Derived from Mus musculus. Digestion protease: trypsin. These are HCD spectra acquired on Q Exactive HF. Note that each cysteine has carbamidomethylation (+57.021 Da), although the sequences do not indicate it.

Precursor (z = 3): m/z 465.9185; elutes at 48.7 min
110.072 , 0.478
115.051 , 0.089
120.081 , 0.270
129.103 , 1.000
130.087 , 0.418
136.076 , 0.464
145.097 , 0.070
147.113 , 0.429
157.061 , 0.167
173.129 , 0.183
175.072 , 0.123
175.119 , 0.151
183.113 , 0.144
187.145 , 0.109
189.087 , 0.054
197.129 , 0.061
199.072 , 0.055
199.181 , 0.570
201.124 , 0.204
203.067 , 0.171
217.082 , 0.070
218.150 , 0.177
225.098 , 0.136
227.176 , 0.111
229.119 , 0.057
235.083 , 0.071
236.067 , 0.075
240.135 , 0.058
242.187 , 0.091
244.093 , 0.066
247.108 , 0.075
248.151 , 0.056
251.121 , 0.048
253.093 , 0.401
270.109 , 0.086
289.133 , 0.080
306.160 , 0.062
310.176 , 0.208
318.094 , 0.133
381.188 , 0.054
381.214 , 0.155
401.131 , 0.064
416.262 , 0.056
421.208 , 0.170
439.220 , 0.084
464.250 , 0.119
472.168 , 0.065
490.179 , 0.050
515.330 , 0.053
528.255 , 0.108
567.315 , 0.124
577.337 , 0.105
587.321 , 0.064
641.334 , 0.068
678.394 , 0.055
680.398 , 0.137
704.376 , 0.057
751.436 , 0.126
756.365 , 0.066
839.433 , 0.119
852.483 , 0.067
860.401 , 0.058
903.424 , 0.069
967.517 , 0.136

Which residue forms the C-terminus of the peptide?
Lysine, i.e. K.

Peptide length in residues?
A total of 12 residues.

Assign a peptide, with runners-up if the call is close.
ILSDDTALKEYK, almost certain

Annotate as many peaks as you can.
129.103 -> y1-H2O, 199.181 -> a2, 136.076 -> imm(Y), 147.113 -> y1, 130.087 -> y1-NH3, 310.176 -> y2, 421.208 -> y3-H2O, 680.398 -> y5, 967.517 -> y8, 318.094 -> internal SDD, 751.436 -> y6, 567.315 -> y4, 227.176 -> b2, 439.220 -> y3, 852.483 -> y7
Probable second peptide in the scan: LDHKFDLM(ox)YAK/3 at m/z 466.24, with 218.150 -> y2, 229.119 -> b2, 381.214 -> y3, 641.334 -> y5, 756.365 -> b6, 903.424 -> y7